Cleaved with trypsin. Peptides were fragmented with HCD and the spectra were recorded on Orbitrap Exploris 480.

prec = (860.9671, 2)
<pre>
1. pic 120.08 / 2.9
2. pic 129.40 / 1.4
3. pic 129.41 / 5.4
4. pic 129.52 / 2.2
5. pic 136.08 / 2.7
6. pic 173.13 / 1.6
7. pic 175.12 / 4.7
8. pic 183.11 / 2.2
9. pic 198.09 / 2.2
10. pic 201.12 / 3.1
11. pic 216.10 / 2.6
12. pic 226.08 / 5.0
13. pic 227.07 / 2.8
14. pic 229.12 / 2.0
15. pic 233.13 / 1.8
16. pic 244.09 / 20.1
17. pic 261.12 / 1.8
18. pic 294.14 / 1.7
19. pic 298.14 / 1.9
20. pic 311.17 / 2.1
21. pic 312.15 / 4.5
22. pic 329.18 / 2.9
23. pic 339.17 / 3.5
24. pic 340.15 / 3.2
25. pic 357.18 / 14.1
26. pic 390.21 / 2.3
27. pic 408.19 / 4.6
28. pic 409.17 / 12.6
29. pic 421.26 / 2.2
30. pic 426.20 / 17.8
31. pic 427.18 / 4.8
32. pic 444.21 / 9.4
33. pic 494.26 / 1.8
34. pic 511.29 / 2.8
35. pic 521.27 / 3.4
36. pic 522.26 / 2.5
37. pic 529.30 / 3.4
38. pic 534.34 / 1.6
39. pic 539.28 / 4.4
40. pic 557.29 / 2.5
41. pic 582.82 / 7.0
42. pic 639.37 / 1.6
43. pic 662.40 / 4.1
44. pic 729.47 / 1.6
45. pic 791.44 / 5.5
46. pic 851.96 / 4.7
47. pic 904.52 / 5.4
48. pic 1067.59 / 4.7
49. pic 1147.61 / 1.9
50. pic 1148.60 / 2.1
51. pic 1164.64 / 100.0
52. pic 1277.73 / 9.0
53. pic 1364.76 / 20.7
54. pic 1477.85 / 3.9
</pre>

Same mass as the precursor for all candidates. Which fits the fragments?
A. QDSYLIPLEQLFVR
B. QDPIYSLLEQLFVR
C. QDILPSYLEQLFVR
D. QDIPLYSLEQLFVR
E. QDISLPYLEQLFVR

QDISLPYLEQLFVR, option E.

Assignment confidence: 99%
Peak identities: imm. F at 120.08, imm. Y at 136.08, IS-CO internal at 173.13, y1 at 175.12, IS-H2O internal at 183.11, IS internal at 201.12, a2 at 216.10, b2-H2O at 226.08, b2-NH3 at 227.07, DI internal at 229.12, PY-CO internal at 233.13, b2 at 244.09, PY internal at 261.12, a3 at 329.18, b3-H2O at 339.17, b3-NH3 at 340.15, b3 at 357.18, y3 at 421.26, b4-H2O at 426.20, b4-NH3 at 427.18, b4 at 444.21, a5 at 529.30, y4 at 534.34, b5-H2O at 539.28, b5 at 557.29, y9 2+ at 582.82, y10 2+ at 639.37, y5 at 662.40, y6 at 791.44, parent-H2O 2+ at 851.96, y7 at 904.52, y8 at 1067.59, y9-NH3 at 1147.61, y9 at 1164.64, y10 at 1277.73, y11 at 1364.76, y12 at 1477.85